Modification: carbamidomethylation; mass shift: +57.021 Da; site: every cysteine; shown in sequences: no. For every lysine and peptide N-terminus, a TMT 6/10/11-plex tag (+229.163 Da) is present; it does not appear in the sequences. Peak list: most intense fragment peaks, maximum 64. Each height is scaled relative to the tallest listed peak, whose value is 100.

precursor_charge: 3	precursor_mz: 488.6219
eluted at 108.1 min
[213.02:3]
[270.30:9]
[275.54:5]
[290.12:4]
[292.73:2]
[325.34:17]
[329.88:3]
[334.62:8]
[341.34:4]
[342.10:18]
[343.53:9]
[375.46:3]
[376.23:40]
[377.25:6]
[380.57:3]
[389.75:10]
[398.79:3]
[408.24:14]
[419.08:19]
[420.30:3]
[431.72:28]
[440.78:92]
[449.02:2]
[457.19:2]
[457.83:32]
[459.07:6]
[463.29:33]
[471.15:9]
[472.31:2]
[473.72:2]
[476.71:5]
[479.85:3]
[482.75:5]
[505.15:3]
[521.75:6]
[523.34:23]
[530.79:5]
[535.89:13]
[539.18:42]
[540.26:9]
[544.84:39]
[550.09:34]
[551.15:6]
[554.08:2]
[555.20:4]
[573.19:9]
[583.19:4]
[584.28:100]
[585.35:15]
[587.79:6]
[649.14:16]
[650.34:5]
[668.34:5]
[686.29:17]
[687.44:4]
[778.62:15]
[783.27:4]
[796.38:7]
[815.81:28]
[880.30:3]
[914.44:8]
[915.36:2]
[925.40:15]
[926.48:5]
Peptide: IQIPDEYK, secure
Chemical formula: C62[13C]8H112N12[15N]2O19
Monoisotopic mass: 1462.8437 Da
Precursor mass error: +0.1 ppm
Share of listed intensity explained: 57%
Backbone bonds with an ion: 6 of 7
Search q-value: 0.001
Residues the ladder does not order: I1-Q2
Fragment assignments: y1 (376.23), y2 (539.18), y2++ (270.30), y3 (668.34), y4 (783.27), y5 (880.30), y5++ (440.78), b2 (471.15), b3 (584.28), b5 (796.38), b5++ (398.79), b6 (925.40), b6++ (463.29), b7++ (544.84), y5-H2O++ (431.72), b5-H2O++ (389.75), b7-H2O++ (535.89), y1 isotope (377.25), b2 isotope (472.31), y2 isotope (540.26), b3 isotope (585.35), b6 isotope (926.48)

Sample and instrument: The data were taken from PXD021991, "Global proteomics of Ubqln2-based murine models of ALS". Species listed for the study: Homo sapiens and Mus musculus. Digestion was done with trypsin. The data were collected using CID fragmentation. The fragment scans are low resolution (about ±0.5 m/z).